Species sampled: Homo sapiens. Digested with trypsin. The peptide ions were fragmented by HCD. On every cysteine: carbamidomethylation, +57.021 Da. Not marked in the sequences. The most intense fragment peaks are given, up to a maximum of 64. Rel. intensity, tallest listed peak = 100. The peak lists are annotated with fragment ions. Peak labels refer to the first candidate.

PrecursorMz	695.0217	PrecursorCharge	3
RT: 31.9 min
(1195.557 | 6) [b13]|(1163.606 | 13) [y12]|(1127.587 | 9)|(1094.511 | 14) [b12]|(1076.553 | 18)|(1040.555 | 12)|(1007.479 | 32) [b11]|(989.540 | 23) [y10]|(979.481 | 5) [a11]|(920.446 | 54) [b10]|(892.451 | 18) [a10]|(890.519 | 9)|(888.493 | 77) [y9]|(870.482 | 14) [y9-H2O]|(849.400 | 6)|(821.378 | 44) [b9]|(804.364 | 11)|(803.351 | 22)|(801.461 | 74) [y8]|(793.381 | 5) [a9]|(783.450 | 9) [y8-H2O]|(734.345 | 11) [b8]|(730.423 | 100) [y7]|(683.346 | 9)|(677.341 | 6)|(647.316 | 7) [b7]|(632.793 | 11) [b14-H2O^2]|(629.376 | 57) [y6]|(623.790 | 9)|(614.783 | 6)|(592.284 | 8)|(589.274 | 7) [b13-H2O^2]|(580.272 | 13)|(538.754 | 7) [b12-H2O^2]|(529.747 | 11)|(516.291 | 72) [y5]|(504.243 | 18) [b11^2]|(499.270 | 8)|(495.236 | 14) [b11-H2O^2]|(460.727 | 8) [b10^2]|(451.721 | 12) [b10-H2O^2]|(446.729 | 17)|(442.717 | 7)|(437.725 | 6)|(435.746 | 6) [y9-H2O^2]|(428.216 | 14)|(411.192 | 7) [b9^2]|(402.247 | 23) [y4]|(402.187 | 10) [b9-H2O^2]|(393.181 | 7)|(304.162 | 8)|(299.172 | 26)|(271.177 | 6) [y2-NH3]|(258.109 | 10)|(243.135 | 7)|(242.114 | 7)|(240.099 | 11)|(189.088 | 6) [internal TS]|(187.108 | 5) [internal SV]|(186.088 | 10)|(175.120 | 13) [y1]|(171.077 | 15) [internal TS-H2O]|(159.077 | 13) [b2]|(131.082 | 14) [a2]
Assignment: SAGSRTSSSVSSTSATINGGLR
Estimated probability: 0.99
Molecular formula: C81H143N29O35
Calculated mass: 2082.0301 Da
Source protein: Villin-like protein (VILL, O15195)
Protein's organism: Homo sapiens
Residues the ladder does not order: S1-A2, G3-S7, G19-L21